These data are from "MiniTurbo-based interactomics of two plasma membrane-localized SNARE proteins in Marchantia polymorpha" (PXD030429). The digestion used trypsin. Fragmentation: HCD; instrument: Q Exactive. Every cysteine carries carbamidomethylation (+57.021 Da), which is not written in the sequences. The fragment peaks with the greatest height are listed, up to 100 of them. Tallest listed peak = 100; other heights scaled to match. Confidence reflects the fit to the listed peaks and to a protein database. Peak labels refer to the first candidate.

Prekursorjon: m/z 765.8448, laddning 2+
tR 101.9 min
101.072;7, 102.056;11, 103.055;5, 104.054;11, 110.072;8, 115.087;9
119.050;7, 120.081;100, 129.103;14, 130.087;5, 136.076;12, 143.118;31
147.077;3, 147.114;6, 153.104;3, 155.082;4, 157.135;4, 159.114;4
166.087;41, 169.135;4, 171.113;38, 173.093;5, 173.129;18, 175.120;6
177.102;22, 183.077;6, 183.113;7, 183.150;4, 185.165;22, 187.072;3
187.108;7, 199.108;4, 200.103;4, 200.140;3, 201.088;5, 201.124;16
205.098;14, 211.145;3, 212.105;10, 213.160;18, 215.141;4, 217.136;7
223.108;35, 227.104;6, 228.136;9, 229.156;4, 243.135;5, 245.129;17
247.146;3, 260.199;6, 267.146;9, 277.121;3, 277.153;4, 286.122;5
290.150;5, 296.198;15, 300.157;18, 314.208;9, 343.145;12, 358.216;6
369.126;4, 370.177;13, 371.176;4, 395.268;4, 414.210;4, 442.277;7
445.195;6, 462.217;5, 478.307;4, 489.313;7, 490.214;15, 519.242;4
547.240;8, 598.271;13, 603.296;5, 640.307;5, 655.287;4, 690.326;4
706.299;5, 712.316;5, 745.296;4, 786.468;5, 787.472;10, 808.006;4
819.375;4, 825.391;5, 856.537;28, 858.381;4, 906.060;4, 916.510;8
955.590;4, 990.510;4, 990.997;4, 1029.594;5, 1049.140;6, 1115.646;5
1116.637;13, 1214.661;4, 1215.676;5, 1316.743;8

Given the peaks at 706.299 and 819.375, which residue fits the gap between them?
A difference of 113.076 is observed; it matches leucine or isoleucine (L/I), residue mass 113.084.

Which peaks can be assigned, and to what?
- 102.056: E immonium
- 104.054: M immonium
- 120.081: F immonium
- 143.118: a(2)
- 153.104: b(2)-H2O
- 166.087: y(1)
- 171.113: b(2)
- 205.098: y(2)-H2O
- 212.105: internal GGP
- 223.108: y(2)
- 228.136: internal LGG
- 286.122: internal GPM
- 300.157: b(3)
- 343.145: internal GGPM
- 370.177: y(3)
- 598.271: y(5)
- 655.287: y(6)
- 706.299: b(7)
- 712.316: y(7)
- 819.375: b(8)
- 825.391: y(8)
- 858.381: b(9)-H2O

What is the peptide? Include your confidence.
1. GLEMGSMLGGPMFGF (prob. 99%)

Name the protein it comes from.
BAT2 N-terminal domain-containing protein (AXG93_4291s1000, A0A176VQG3), residues 2440 to 2454 (other genes whose proteins hold it: 1).

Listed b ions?
b2, b3, b7 and b8.

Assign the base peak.
Assignment for m/z 120.081: F immonium, i.e. the immonium ion of phenylalanine.